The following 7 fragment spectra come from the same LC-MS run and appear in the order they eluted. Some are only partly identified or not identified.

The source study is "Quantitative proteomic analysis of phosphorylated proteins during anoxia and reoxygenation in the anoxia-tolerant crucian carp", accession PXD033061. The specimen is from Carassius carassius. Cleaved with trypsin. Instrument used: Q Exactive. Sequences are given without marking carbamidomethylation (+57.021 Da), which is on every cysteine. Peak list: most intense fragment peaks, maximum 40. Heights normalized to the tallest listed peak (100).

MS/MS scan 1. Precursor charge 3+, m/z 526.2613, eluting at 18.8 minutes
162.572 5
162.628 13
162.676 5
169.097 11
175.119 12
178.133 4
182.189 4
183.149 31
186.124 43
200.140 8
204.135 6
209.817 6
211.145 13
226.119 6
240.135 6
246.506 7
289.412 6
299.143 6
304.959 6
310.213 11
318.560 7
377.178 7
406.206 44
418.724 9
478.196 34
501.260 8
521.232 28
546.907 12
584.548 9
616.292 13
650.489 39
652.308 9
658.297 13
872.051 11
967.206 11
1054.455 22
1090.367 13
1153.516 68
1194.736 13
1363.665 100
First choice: NVPIVVHCHN(deam)GSSR
Conf.: near certain
Fragment ions:
| m/z | ion |
|---|---|
| 1363.665 | y12 |
| 1153.516 | y10 |
| 406.206 | y4 |
| 186.124 | a2 |
| 478.196 | y8++ |
| 183.149 | internal PI-CO |
| 521.232 | y5 |
| 1054.455 | y9 |
| 211.145 | internal PI |
| 658.297 | y6 |
| 175.119 | y1 |
| 310.213 | internal VPI |

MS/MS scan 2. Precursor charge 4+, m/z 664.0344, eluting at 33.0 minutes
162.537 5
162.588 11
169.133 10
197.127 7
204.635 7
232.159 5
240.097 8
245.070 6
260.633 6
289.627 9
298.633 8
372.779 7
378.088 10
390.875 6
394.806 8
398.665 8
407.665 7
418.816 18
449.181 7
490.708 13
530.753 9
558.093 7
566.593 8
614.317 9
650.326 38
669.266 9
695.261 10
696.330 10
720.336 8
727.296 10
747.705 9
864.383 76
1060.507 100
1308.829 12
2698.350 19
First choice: HAHYSMSTTSCGCLPVSGSYHGEK
Conf.: very likely
Fragment ions:
| m/z | ion |
|---|---|
| 1060.507 | y10 |
| 864.383 | y8 |
| 727.296 | b6 |
| 169.133 | internal PV-CO |
| 378.088 | internal CGC |
| 289.627 | b5-H2O++ |
| 530.753 | y10++ |
| 720.336 | y6 |
| 398.665 | b7-H2O++ |
| 298.633 | b5++ |
| 449.181 | b8-H2O++ |
| 407.665 | b7++ |
| 197.127 | internal PV |

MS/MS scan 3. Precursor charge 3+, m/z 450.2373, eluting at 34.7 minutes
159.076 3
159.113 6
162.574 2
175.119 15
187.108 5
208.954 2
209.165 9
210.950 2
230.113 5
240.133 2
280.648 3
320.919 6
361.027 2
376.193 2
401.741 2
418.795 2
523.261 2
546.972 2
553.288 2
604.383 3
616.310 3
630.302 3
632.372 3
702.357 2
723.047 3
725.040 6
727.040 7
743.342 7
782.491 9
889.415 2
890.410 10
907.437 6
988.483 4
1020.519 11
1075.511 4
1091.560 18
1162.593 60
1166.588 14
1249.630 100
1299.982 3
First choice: VSAALFAQ(deam)NRDR
Conf.: toss-up
Lower-ranked matches: VSAALFAQN(deam)RDR, toss-up
Fragment ions, taking the likeliest candidate:
| m/z | ion |
|---|---|
| 1249.630 | y11 |
| 1162.593 | y10 |
| 1091.560 | y9 |
| 175.119 | y1 |
| 1020.519 | y8 |
| 890.410 | y7-NH3 |
| 743.342 | y6-NH3 |
| 907.437 | y7 |
| 159.113 | a2 |
| 230.113 | internal SAA |
| 187.108 | b2 |
| 616.310 | y11-H2O++ |
| 280.648 | y4++ |
| 159.076 | internal SA |
| 240.133 | b3-H2O |

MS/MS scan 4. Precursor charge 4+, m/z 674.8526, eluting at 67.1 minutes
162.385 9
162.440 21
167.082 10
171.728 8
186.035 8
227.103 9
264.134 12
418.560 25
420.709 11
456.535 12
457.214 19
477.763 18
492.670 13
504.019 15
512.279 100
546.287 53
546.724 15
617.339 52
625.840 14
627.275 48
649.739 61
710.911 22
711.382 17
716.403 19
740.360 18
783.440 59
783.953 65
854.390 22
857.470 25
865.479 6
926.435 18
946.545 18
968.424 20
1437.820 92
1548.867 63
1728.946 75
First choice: TSSHDVLNNYQQRPQVLVGHYIK
Conf.: very likely
Fragment ions:
| m/z | ion |
|---|---|
| 1437.820 | y12 |
| 1728.946 | y14 |
| 1548.867 | y13-NH3 |
| 783.440 | y13++ |
| 617.339 | y5 |
| 627.275 | b6 |
| 710.911 | y12-NH3++ |
| 854.390 | b8 |
| 968.424 | b9 |
| 457.214 | internal VGHY |
| 716.403 | y6 |
| 740.360 | b7 |

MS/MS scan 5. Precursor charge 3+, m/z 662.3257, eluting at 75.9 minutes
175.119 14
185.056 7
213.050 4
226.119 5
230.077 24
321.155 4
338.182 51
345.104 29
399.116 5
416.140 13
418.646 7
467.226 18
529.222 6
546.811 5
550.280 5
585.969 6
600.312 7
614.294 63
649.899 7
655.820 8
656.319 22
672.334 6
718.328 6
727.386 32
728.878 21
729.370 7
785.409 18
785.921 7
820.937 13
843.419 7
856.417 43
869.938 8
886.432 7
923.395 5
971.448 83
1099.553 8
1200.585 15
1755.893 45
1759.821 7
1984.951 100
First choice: NN(deam)DALKQTKDELFEYR
Conf.: toss-up
Lower-ranked matches: N(deam)NDALKQTKDELFEYR, toss-up
Fragment ions, taking the likeliest candidate:
| m/z | ion |
|---|---|
| 1984.951 | precursor |
| 971.448 | y7 |
| 614.294 | y4 |
| 338.182 | y2 |
| 1755.893 | y14 |
| 856.417 | y6 |
| 727.386 | y5 |
| 345.104 | b3 |
| 230.077 | b2 |
| 656.319 | precursor-H2O+++ |
| 728.878 | y11++ |
| 467.226 | y3 |
| 785.409 | y12++ |
| 1200.585 | y9 |
| 175.119 | y1 |
| 820.937 | y13++ |
| 416.140 | b4 |
| 869.938 | y14-NH3++ |
| 1099.553 | y8 |
| 655.820 | y10-H2O++ |
| 886.432 | b8 |
| 529.222 | b5 |
| 585.969 | y14+++ |
| 550.280 | y8++ |
| 399.116 | b4-NH3 |
| 213.050 | b2-NH3 |
| 321.155 | y2-NH3 |

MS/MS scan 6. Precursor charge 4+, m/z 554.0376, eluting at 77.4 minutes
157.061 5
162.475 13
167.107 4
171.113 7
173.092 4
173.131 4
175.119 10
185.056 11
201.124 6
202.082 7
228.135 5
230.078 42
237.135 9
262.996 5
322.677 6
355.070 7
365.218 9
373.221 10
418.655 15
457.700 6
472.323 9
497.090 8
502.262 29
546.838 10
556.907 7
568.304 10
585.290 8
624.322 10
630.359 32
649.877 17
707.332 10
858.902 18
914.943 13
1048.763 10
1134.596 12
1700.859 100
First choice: N(deam)NLGISENHVYLEVKEPTR
Conf.: toss-up
Lower-ranked matches: NN(deam)LGISENHVYLEVKEPTR, long shot
Fragment ions, taking the likeliest candidate:
| m/z | ion |
|---|---|
| 1700.859 | y14 |
| 230.078 | b2 |
| 630.359 | y5 |
| 502.262 | y4 |
| 373.221 | y3 |
| 624.322 | y16+++ |
| 175.119 | y1 |
| 365.218 | y6++ |
| 237.135 | internal HV |
| 171.113 | internal LG |
| 202.082 | a2 |
| 201.124 | internal IS |
| 228.135 | internal NL |

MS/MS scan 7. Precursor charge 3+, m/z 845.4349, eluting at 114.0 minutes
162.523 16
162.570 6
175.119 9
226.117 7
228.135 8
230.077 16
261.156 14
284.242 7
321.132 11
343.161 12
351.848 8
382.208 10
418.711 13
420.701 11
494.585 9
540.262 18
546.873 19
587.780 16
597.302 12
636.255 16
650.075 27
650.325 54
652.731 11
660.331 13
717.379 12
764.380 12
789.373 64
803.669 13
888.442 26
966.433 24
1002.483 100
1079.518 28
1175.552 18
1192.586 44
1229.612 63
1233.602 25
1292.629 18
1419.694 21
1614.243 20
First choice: GHLDNISN(deam)NLLIGAVNVENDAVNK
Conf.: toss-up
Lower-ranked matches: GHLDNISNN(deam)LLIGAVNVENDAVNK, toss-up
Fragment ions, taking the likeliest candidate:
| m/z | ion |
|---|---|
| 1002.483 | y9 |
| 789.373 | y7 |
| 1229.612 | y12 |
| 650.325 | b6 |
| 1192.586 | b11 |
| 1079.518 | b10 |
| 888.442 | y8 |
| 966.433 | b9 |
| 540.262 | b10++ |
| 230.077 | internal DN |
| 261.156 | y2 |
| 660.331 | y6 |
| 717.379 | b14++ |
| 343.161 | internal LDN |
| 228.135 | internal NI |